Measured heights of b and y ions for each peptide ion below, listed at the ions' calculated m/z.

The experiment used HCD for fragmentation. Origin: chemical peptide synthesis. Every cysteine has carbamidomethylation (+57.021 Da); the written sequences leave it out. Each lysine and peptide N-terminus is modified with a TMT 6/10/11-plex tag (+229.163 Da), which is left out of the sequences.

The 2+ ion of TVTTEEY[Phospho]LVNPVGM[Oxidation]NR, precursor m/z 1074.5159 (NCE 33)
175.119/35 y1
289.162/21 y2
331.218/94 b1
430.286/100 b2
436.197/5 y3
493.219/21 y4
531.334/57 b3
632.382/27 b4
689.340/37 y6
761.424/38 b5
803.383/20 y7
890.467/32 b6
902.451/7 y8
1015.535/6 y9
1133.496/21 b7
1246.581/16 b8
1345.649/21 b9
1459.692/22 b10

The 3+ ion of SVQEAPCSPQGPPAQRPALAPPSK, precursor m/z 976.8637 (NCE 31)
317.202/20 b1
329.210/3 y4 2+
376.276/10 y1
416.271/25 b2
463.308/2 y2
544.329/27 b3
560.361/9 y3
583.366/4 y9 2+
647.396/3 y10 2+
657.413/94 y4
673.372/65 b4
728.450/17 y5
731.441/3 y12 2+
744.409/100 b5
779.967/19 y13 2+
808.478/17 y14 2+
872.507/3 y15 2+
921.033/37 y16 2+
960.483/20 b16 2+
964.549/14 y17 2+
1001.492/12 b7
1009.624/24 y8
1044.565/9 y18 2+
1088.524/23 b8
1093.091/84 y19 2+
1101.070/9 b19 2+
1128.610/32 y20 2+
1136.589/19 b20 2+
1185.115/2 b21 2+
1193.131/11 y21 2+
1257.160/14 y22 2+
1277.158/4 b23 2+
1306.694/6 y23 2+
1313.636/10 b10
1370.657/12 b11
1558.927/5 y13

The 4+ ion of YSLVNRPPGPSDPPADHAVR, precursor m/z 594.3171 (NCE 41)
175.119/20 y1
241.645/9 y4 2+
274.187/4 y2
299.159/3 y5 2+
334.677/5 y6 2+
345.224/14 y3
383.204/45 y7 2+
393.234/10 b1
431.730/29 y8 2+
480.266/18 b2
481.785/9 b6 2+
482.283/63 y4
593.350/30 b3
597.310/18 y5
607.348/25 b9 2+
661.345/2 y19 3+
668.347/25 y6
692.418/11 b4
699.391/5 b11 2+
756.904/100 b12 2+
765.400/55 y7
805.430/5 b13 2+
806.461/6 b5
862.453/11 y8
962.562/3 b6

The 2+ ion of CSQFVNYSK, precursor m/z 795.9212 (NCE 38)
376.276/90 y1
390.201/75 b1
463.308/70 y2
477.233/47 b2
605.291/100 b3
626.371/56 y3
740.414/71 y4
752.360/96 b4
839.482/36 y5
851.428/59 b5
965.471/53 b6
986.551/26 y6
1114.609/11 y7
1128.535/18 b7
1201.641/16 y8